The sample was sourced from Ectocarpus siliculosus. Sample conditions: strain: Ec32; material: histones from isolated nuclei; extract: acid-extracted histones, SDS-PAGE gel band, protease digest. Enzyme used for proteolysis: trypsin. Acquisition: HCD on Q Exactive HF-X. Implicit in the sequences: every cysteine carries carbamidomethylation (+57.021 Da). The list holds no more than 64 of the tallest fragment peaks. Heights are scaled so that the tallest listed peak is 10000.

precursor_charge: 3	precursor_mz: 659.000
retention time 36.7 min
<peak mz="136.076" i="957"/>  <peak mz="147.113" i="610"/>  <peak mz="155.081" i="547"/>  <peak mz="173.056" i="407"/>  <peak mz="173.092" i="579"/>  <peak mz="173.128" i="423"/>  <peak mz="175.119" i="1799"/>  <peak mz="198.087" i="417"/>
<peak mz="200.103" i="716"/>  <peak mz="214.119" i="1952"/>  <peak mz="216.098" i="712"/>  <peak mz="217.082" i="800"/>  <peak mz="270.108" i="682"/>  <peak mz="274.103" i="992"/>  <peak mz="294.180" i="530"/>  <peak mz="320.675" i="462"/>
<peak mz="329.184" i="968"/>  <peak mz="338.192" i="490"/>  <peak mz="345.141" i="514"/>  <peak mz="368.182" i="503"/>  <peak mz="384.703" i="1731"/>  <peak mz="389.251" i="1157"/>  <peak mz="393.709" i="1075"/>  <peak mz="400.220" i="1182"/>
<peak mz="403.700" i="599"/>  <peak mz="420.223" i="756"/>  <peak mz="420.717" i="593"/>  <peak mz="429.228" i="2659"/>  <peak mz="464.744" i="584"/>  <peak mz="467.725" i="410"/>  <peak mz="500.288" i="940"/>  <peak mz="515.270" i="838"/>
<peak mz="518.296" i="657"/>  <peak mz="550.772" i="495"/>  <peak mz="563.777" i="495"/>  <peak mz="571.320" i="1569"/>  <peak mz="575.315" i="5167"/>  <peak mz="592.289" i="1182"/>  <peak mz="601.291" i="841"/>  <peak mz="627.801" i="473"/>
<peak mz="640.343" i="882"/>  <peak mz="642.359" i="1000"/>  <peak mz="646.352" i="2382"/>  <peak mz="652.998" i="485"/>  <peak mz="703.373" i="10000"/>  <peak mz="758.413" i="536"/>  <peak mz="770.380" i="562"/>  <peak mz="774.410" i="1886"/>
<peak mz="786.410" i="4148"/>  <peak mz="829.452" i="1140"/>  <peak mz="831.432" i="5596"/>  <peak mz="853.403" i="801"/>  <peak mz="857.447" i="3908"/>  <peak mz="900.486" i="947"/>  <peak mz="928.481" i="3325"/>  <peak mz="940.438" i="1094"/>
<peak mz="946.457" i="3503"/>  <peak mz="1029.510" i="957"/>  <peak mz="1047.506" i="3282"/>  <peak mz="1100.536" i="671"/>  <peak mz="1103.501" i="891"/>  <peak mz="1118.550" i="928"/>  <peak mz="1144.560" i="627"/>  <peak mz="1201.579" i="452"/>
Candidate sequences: {"TRLEASQAATDGAGAGETLR": 0.99}
Modified residues: none
Chemical formula: C79H135N27O32
Monoisotopic mass: 1973.9766 Da
Share of listed intensity explained: 83%
Cleavages seen: 14 of 19
Protein: Rab8D, RAB family GTPase (Rab8D, D7FJP9)
Position in protein: 181-200
Taxon: Ectocarpus siliculosus
Fragment ions: 155.081 is internal AT-H2O | 173.056 is internal DG | 173.092 is internal AT | 175.119 is y(1) | 198.087 is internal SQ-H2O | 200.103 is internal QA | 216.098 is internal SQ | 217.082 is internal TD | 274.103 is internal TDG | 320.675 is b(6)-H2O++ | 345.141 is internal ATDG | 384.703 is b(7)-H2O++ | 389.251 is y(3) | 393.709 is b(7)++ | 420.223 is b(8)-H2O++ | 420.717 is b(8)-NH3++ | 429.228 is b(8)++ | 464.744 is b(9)++ | 500.288 is b(4) | 515.270 is b(10)++ | 518.296 is y(4) | 550.772 is y(12)-H2O++ | 563.777 is b(11)-H2O++ | 571.320 is b(5) | 575.315 is y(5) | 592.289 is b(12)-H2O++ | 601.291 is b(12)++ | 627.801 is b(13)-H2O++ | 640.343 is b(6)-H2O | 646.352 is y(6) | 652.998 is parent-H2O+++ | 703.373 is y(7) | 758.413 is a(7) | 774.410 is y(8) | 786.410 is b(7) | 829.452 is a(8) | 831.432 is y(9) | 857.447 is b(8) | 900.486 is a(9) | 928.481 is b(9) | 946.457 is y(10) | 1047.506 is y(11) | 1100.536 is y(12)-H2O | 1118.550 is y(12) | 1144.560 is b(11) | 1201.579 is b(12)